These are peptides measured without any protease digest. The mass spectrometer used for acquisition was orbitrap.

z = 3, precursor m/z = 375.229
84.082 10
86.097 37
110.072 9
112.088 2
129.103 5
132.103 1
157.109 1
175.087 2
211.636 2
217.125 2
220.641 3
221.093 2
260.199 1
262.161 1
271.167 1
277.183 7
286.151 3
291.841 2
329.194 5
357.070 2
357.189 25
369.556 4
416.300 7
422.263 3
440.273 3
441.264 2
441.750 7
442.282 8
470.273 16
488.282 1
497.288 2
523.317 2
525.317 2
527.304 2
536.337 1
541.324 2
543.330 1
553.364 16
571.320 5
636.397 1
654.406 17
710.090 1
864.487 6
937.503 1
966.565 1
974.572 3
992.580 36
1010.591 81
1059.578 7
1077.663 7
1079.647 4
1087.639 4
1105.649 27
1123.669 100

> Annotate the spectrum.
132.10 y1 +I, 260.20 y2 +K, 416.30 y3 +R, 553.36 y4 +H, 277.18 y4++, 654.41 y5 +T, 286.15 b2 +RE, 357.19 b3 +A, 470.27 b4 +L, 571.32 b5 +T, 864.49 b7 +HR, 992.58 b8 +K, 536.34 y4-NH3, 636.40 y5-H2O, 974.57 b8-H2O, 488.28 b8-NH3++, 329.19 a3, 442.28 a4, 543.33 a5, 369.56 prec-NH3+++, 1123.67 prec, 422.26 int(HRK), 84.08 imm K-NH3, 86.10 imm L/I, 110.07 imm H, 112.09 imm R-NH3

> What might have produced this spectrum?
#1 REALTHRKI (99%)

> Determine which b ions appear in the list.
b2, b3, b4, b5, b7 and b8.

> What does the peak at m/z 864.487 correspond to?
At m/z 864.487 the ion is b7, which denotes the first 7 residues (REALTHR), charge 1+.